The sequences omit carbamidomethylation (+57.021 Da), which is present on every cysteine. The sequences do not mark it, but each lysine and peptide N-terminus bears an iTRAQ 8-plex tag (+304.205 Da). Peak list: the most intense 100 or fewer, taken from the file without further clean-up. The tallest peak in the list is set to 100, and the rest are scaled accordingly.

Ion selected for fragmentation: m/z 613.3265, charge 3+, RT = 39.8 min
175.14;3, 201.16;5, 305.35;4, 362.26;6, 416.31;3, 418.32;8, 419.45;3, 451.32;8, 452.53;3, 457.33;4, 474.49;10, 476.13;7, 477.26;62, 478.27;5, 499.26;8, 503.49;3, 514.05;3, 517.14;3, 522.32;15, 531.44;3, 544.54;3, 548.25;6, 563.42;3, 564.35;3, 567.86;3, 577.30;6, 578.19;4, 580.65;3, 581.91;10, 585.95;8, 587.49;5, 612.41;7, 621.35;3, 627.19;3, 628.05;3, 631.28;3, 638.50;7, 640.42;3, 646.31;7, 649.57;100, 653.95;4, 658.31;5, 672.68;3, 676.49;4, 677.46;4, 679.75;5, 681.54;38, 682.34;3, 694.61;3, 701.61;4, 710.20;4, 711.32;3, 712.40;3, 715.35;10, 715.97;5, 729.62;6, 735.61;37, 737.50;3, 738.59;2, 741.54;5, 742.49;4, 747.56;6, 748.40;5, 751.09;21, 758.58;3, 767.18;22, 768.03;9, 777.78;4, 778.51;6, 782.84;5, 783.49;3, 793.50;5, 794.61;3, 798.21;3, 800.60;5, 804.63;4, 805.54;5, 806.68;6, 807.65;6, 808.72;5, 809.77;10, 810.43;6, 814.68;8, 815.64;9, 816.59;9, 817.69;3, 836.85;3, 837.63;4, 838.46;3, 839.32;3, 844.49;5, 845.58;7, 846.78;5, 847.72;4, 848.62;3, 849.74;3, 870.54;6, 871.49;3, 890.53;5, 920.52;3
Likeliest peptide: GDTAVREELM(ox)AAVR (99%)
Modified residues: oxidation on M10
Calculated monoisotopic mass: 1836.9671 Da
Explained intensity: 31%
Source protein: 26S proteasome non-ATPase regulatory subunit 6 (Psmd6, Q6PCT9)
Location: 33-46
Neutral mass: 1836.958 Da
Order taken from the database: T3-A4, V5-E8, L9-M10, A11-V13
Assignments:
649.57 b4+
477.26 b2+
681.54 y12++
581.91 b8++
362.26 b1+
478.27 b2+ 13C
416.31 y4+
175.14 y1+

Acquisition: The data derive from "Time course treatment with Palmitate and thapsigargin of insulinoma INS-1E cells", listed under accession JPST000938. The sample was sourced from Rattus rattus. Conditions of this sample: material: INS-1E insulinoma cells; strain: INS-1E. The proteins were cleaved with trypsin. Spectra were acquired by CID fragmentation; the instrument was LTQ Orbitrap Velos. Fragment m/z values are accurate only to about 0.5.